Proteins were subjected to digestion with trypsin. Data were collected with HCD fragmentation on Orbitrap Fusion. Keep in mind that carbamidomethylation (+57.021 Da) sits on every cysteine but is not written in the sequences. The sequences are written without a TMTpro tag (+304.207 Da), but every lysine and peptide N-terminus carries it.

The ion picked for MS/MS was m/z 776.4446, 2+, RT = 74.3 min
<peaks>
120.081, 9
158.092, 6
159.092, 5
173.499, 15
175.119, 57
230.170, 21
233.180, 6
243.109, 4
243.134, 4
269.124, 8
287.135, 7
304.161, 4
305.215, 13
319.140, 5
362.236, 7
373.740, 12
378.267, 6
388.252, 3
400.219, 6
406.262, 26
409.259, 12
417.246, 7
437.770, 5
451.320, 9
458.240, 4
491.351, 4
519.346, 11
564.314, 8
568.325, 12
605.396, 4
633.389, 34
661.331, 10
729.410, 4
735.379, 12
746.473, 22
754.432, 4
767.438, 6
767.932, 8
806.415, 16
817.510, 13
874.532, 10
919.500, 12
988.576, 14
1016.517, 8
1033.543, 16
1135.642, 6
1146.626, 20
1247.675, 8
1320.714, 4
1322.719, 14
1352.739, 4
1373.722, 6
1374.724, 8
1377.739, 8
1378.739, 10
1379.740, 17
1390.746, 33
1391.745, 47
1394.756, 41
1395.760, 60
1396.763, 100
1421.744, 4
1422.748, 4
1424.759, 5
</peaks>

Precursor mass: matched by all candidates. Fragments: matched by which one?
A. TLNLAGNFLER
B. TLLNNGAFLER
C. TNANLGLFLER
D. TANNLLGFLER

Candidate A. A count of matched b and y ions gives 17 for A, 12 for B, 8 for C and 8 for D.

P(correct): 0.99
Fragment assignments:
- immonium F, 120.081
- y1-17, 158.092
- y1, 175.119
- int(AGN), 243.109
- int(LE), 243.134
- y2-17, 287.135
- y2, 304.161
- intact tag, 305.215
- int(GNF), 319.140
- a1, 378.267
- y3-17, 400.219
- b1, 406.262
- y3, 417.246
- a2, 491.351
- b2, 519.346
- y4, 564.314
- a3, 605.396
- b3, 633.389
- y5-17, 661.331
- y6, 735.379
- b4, 746.473
- p-18^2, 767.438
- p-17^2, 767.932
- y7, 806.415
- b5, 817.510
- b6, 874.532
- y8, 919.500
- b7, 988.576
- y9-17, 1016.517
- y9, 1033.543
- b8, 1135.642
- y10, 1146.626